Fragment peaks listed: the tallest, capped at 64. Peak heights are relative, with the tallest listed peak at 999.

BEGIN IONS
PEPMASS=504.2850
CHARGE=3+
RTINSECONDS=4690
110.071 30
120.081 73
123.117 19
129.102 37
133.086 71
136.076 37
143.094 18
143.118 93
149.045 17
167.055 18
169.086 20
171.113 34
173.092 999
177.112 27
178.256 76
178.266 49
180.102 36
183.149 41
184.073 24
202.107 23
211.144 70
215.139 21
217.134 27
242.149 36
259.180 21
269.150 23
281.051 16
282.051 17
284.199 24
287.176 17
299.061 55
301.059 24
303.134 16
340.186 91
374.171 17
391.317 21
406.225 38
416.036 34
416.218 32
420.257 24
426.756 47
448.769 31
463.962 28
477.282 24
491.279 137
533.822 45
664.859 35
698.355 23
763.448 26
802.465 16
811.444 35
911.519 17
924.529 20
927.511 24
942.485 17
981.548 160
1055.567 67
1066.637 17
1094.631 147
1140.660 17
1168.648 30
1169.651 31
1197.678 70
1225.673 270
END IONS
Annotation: y(2) at 173.092, b(2) at 171.113, b(3) at 284.199, b(8) 2+ at 426.756, b(9) at 981.548, b(9) 2+ at 491.279, b(10) at 1094.631, b(11) at 1225.673, a(2) at 143.118, a(10) at 1066.637, a(11) at 1197.678, IP-CO internal at 183.149, IP internal at 211.144, IQ internal at 242.149
First choice: GIIQQVGRELMIPG
Assignment confidence: very high, 99%
Modified residues: none
Elemental formula: C66H115N19O19S
Calculated monoisotopic mass: 1509.8337 Da
Intensity explained: 58%
Backbone bonds with an ion: 7 of 13
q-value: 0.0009
Measured neutral mass: 1509.833 Da
Residues whose order the peaks leave open: G1-I2, Q4-R8, P13-G14

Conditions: Sample: Homo sapiens. Digestion: none; peptides measured without protease treatment. Measured on Orbitrap Fusion Lumos (HCD).